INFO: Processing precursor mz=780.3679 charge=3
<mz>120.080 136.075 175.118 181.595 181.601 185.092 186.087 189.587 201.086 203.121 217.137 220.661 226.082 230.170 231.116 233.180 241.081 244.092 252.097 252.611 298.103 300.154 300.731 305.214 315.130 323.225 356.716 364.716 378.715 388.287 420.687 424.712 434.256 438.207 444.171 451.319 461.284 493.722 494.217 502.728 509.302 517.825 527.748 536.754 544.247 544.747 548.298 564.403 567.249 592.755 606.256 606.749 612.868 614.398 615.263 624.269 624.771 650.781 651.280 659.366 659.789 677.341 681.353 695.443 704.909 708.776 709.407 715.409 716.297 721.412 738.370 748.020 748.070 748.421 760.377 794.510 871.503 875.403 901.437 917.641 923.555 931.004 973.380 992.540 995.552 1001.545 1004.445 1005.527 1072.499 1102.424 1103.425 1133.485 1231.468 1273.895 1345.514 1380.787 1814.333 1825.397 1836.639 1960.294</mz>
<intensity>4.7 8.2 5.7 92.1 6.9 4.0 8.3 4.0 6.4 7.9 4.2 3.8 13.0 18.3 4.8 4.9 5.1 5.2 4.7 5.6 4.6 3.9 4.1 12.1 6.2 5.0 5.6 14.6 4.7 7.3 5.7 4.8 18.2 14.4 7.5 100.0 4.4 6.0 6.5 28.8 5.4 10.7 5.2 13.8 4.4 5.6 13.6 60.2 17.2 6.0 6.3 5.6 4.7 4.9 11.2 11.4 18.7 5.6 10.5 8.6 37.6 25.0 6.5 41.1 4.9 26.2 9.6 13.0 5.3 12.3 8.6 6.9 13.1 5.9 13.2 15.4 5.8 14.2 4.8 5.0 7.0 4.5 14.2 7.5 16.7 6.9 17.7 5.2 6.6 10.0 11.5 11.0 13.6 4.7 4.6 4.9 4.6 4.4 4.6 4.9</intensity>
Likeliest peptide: (tmtpro)-ENET(ph)DEENAEVMIK(tmtpro) [99%]
Modified residues: a TMTpro tag on the N-terminus, phosphorylation on T4 and a TMTpro tag on K14
Formula: C82[13C]14H158N19[15N]4O39PS
Theoretical neutral mass: 2338.0897 Da
Precursor mass error: -3.3 ppm
Intensity explained: 37%
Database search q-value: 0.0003
Protein: Regulator of nonsense transcripts 2 (Upf2, A2AT37)
Residues: 1082-1095
Protein's organism: Mus musculus
Precursor neutral mass: 2338.082 Da
Fragment ions:
mz,ion
451.319,y1
564.403,y2
695.443,y3
794.510,y4
923.555,y5
434.256,b1
548.298,b2
677.341,b3
973.380,b5
1102.424,b6
1231.468,b7
1345.514,b8
760.377,b4-98
875.403,b5-98
1004.445,b6-98
1133.485,b7-98
300.154,int(AEV)
315.130,int(ENA)
444.171,int(EENA)
305.214,cleaved tag
1103.425,b6 iso1

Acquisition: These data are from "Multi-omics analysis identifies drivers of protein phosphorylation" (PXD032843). Sample organism: Mus musculus. Experimental condition: strain: Collaborative Cross strains (mixed in multiplex); material: heart; treatment: fasted 6 hours; extract: Fe-NTA phosphopeptide enrichment; multiplexed samples: male and female mice of 58 Collaborative Cross strains plus pooled reference. The proteins had been digested by trypsin. Fragmentation = HCD.